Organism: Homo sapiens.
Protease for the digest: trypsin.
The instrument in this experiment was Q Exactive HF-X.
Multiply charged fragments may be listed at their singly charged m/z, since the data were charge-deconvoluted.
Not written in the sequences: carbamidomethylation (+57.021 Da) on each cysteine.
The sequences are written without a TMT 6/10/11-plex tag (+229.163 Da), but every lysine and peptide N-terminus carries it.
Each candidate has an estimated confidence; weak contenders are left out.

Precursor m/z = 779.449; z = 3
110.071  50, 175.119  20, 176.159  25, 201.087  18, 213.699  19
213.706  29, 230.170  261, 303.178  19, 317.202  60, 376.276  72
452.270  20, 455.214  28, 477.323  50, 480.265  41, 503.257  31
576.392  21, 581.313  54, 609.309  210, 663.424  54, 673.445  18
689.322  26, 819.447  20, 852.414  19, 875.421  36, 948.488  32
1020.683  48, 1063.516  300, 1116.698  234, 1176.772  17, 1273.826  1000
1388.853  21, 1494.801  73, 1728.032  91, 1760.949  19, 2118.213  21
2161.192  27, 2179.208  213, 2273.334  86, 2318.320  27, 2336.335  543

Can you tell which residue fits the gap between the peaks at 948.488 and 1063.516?
The gap comes to 115.028. The residue that fits is aspartate (D), residue mass 115.027.

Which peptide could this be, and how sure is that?
SYEPLEDPGVKSVTK (confidence 0.99)

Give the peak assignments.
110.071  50 [unassigned], 175.119  20 [unassigned], 176.159  25 [unassigned], 201.087  18 [unassigned], 213.699  19 [unassigned]
213.706  29 [unassigned], 230.170  261 [whole tag], 303.178  19 [unassigned], 317.202  60 [b1], 376.276  72 [y1]
452.270  20 [a2], 455.214  28 [internal PLED], 477.323  50 [y2], 480.265  41 [b2], 503.257  31 [unassigned]
576.392  21 [y3], 581.313  54 [a3], 609.309  210 [b3], 663.424  54 [y4], 673.445  18 [unassigned]
689.322  26 [unassigned], 819.447  20 [b5], 852.414  19 [unassigned], 875.421  36 [unassigned], 948.488  32 [b6]
1020.683  48 [y5], 1063.516  300 [b7], 1116.698  234 [unassigned], 1176.772  17 [y7], 1273.826  1000 [y8]
1388.853  21 [y9], 1494.801  73 [unassigned], 1728.032  91 [y12], 1760.949  19 [b12], 2118.213  21 [unassigned]
2161.192  27 [unassigned], 2179.208  213 [unassigned], 2273.334  86 [unassigned], 2318.320  27 [unassigned], 2336.335  543 [prec]